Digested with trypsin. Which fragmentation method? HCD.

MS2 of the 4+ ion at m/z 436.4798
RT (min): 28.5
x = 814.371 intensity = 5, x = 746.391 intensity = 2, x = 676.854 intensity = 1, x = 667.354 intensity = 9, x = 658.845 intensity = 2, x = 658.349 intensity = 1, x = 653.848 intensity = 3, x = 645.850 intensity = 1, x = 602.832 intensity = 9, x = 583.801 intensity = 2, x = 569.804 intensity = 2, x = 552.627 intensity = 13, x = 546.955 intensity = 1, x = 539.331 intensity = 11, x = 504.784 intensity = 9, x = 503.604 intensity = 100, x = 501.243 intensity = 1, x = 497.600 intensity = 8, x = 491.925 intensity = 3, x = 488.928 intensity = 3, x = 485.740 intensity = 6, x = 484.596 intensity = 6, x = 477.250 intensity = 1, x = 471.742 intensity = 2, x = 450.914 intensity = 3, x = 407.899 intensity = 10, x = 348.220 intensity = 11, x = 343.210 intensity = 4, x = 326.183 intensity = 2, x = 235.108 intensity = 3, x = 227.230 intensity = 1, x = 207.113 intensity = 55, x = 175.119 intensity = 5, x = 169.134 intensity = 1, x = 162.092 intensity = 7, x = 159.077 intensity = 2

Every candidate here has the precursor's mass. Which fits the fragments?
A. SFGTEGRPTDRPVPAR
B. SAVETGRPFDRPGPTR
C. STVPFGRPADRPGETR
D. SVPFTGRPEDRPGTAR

Answer: A, SFGTEGRPTDRPVPAR.

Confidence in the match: secure, 99%
Peak annotations: 159.077 is int(GT), 175.119 is y1, 207.113 is a2, 235.108 is b2, 326.183 is y3-17, 343.210 is y3, 348.220 is y6(2+), 407.899 is y11(3+), 450.914 is y12(3+), 484.596 is y13(3+), 503.604 is y14(3+), 504.784 is y9(2+), 539.331 is y5, 552.627 is y15(3+), 602.832 is y11-17(2+), 667.354 is y12-17(2+), 746.391 is y14-17(2+)